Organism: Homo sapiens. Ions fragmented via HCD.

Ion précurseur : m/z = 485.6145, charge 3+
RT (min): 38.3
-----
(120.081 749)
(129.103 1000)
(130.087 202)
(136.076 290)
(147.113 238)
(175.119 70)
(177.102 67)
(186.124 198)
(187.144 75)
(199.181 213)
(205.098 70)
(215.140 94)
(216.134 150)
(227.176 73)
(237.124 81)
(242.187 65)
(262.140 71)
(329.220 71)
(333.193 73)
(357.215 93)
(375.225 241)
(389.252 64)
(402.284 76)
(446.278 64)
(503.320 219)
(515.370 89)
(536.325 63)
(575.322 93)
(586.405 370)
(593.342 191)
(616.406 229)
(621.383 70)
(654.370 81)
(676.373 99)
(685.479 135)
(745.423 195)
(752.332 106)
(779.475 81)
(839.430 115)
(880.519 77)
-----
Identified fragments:
mz,ion
147.113,y1 +K
262.140,y2 +D
375.225,y3 +L
503.320,y4 +K
616.406,y5 +I
779.475,y6 +Y
880.519,y7 +T
205.098,b2 +FG
333.193,b3 +K
446.278,b4 +L
575.322,b5 +E
676.373,b6 +T
839.430,b7 +Y
129.103,y1-H2O
130.087,y1-NH3
357.215,y3-H2O
177.102,a2
186.124,internal GK
242.187,internal KL
120.081,immonium F
136.076,immonium Y
Likeliest peptide: FGKLETYIKLDK
Confidence: very strong
Monoisotopic mass: 1453.8181 Da
Precursor mass error: +2.5 ppm
Explained intensity: 66%
From protein: Cyclin-dependent kinase 16 (CDK16, Q00536)
Location: 159-170
Protein's organism: Homo sapiens
Order not fixed by the main ion series: F1-G2